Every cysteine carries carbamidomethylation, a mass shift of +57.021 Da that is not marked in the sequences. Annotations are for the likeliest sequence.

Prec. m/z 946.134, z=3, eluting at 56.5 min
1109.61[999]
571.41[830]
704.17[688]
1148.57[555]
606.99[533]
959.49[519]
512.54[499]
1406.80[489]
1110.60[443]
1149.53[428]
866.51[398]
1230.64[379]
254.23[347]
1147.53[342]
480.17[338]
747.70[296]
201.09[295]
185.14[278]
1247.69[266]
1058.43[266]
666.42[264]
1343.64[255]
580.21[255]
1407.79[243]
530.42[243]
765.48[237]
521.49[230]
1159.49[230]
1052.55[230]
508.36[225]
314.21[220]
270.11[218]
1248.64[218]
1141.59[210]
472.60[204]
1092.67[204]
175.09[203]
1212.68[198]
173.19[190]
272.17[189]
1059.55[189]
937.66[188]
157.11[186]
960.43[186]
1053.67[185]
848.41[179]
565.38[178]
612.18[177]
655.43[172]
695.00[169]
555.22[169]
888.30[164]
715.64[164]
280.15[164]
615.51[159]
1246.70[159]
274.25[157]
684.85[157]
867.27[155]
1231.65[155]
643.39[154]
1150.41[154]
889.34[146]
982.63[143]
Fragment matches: 175.09 (y1), 274.25 (y2), 508.36 (y4), 565.38 (y5), 666.42 (y6), 765.48 (y7), 866.51 (y8), 1052.55 (y10), 1109.61 (y11), 655.43 (y13(2+)), 1406.80 (y14), 704.17 (y14(2+)), 747.70 (y15(2+)), 1147.53 (y23(2+)), 959.49 (b9), 480.17 (b9(2+)), 1058.43 (b10), 1159.49 (b11), 580.21 (b11(2+)), 1230.64 (b12), 1343.64 (b13), 157.11 (y1-H2O), 1092.67 (y11-NH3), 695.00 (y14-H2O(2+)), 1141.59 (b11-H2O), 888.30 (b8 or b27(3+)), 960.43 (b9 13C), 1053.67 (y10 13C), 1059.55 (b10 13C), 1110.60 (y11 13C), 1231.65 (b12 13C), 1407.79 (y14 13C)
Putative peptide: DAYHGNTEAVTAISPSIGGETVTGPHVR
Confidence: 99%
Other candidates: -
Modified residues: none
Molecular formula: C121H190N36O43
Share of listed intensity explained: 54%
Bonds covered: 17 of 27
Protein match: Aminotransferase class III (MSMEI_0766, I7G2D5)
Residues: 151-178
Order not fixed by the main ion series: D1-G5, N6-A9, S16-I17, G19-E20, P25-H26

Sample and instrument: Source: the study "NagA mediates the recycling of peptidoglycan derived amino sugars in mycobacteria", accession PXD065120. Organism: Mycolicibacterium smegmatis. Conditions of this sample: material: whole cells; medium: Middlebrook 7H9; time: mid-exponential phase (OD600 0.8); genotype: wild type. Protein digestion was performed with trypsin. Mass spectrometer used: Orbitrap Fusion. MS2 resolution: low (0.5 m/z tolerance).